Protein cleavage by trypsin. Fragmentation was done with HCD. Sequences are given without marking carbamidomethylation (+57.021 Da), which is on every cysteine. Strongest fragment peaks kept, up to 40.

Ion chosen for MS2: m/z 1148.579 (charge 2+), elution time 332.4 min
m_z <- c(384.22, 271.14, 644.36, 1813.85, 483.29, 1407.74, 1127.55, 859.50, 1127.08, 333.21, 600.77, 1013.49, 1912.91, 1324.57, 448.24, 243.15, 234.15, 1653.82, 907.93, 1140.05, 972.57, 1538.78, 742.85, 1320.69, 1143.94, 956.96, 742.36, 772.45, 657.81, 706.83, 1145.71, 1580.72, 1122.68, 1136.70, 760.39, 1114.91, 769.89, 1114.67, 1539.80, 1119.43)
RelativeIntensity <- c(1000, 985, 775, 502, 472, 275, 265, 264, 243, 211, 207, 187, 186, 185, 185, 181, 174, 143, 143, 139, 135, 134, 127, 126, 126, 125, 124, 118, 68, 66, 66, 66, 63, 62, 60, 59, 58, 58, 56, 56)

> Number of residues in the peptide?
21 residues.

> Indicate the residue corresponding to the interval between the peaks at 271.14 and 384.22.
The observed gap, 113.08, agrees with the residue mass of leucine or isoleucine (L/I), 113.08.

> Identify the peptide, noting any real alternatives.
1. [Carbamyl]-GAVLVCDMSSNFLSKPVDVSK | very strong, 99%

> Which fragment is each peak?
384.22 → b4
271.14 → b3
644.36 → y6
1813.85 → y16
483.29 → b5
1407.74 → y13
859.50 → y8
333.21 → y3
1013.49 → y18²⁺
1912.91 → y17
1324.57 → b12
448.24 → y4
243.15 → a3
234.15 → y2
1653.82 → y15
1140.05 → parent-NH3²⁺
972.57 → y9
1538.78 → y14
956.96 → y17²⁺
772.45 → y7
769.89 → y14²⁺

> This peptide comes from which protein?
Phosphoserine aminotransferase (PSAT1, Q9Y617), residues 170 to 190.

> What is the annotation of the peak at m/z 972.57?
mz=972.57; ion=y9; description=the last 9 residues (LSKPVDVSK), charge 1+

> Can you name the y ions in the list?
y2, y3, y4, y6, y7, y8, y9, y13, y14, y15, y16, y17 and y18.